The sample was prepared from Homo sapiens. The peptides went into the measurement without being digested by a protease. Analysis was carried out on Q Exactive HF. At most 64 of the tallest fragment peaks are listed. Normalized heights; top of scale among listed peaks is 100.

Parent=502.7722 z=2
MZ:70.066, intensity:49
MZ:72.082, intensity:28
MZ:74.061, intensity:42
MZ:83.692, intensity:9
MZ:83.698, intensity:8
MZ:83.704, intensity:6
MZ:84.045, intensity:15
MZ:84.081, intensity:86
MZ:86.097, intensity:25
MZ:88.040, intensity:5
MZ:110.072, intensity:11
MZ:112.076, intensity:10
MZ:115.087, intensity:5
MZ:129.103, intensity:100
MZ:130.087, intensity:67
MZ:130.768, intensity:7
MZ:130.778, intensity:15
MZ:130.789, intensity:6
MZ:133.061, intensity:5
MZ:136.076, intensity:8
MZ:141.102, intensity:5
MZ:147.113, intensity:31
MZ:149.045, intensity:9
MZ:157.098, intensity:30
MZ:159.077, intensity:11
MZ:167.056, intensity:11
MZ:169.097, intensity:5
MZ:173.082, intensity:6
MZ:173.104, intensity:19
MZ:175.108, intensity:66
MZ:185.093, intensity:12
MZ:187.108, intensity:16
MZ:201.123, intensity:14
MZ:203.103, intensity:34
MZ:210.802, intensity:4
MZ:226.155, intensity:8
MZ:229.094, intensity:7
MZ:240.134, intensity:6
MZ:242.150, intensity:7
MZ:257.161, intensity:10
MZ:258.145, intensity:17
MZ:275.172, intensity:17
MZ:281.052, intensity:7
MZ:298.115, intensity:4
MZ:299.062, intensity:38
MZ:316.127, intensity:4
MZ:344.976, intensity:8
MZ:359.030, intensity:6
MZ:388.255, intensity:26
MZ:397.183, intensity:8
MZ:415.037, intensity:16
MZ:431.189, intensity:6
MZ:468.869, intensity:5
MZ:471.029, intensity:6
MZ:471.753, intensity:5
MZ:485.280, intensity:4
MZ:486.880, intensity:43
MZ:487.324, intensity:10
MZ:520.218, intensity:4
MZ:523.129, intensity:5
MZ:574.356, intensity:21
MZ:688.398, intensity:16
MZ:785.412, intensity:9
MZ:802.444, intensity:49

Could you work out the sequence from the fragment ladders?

With m/z 502.7722 and charge 2+, the precursor has a neutral mass of 1003.530 Da.

From a start of water plus a proton (19.018), the y ions read from the C-terminal end:
y1 147.113: +128.095 = K
y2 275.172: +128.059 = Q
y3 388.255: +113.083 = L/I
y4 487.324: +99.069 = V
y5 574.356: +87.032 = S
y6 688.398: +114.042 = N
y7 802.444: +114.046 = N
The last y ion falls 202.09 short of MH+, which corresponds to a gap that may be A + M, or C + V, or T + T (this step gives no order)

b fragments, read from the N-terminus, starting with one proton (1.007):
b2 203.103: +202.096 = a gap that may be A + M, or C + V, or T + T (this step gives no order)
b4 431.189: +228.086 = a gap that may be M + P, or N + N (this step gives no order)

Putting the steps together: <202.096>NNSVLQK. This is not a full sequence. L = Leu or Ile.

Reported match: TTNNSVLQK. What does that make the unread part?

The gap of 202.096 is TT, calculated 202.095.
The whole peptide comes to 1003.530 Da, against 1003.530 measured.

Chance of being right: 99%
Assigned peaks: y1 at 147.113, y2 at 275.172, y3 at 388.255, y4 at 487.324, y5 at 574.356, y6 at 688.398, y7 at 802.444, b2 at 203.103, b4 at 431.189, y1-H2O at 129.103, y1-NH3 at 130.087, y2-H2O at 257.161, y2-NH3 at 258.145, y7-NH3 at 785.412, b2-H2O at 185.093, a1 at 74.061, a2 at 175.108, internal-SV-H2O at 169.097, internal-SV at 187.108, internal-NN at 229.094, internal-LQ at 242.150, internal-NNS-H2O at 298.115, internal-NNS at 316.127, Imm-V at 72.082, Imm-Q-NH3 at 84.045, Imm-K-NH3 at 84.081, Imm-L/I at 86.097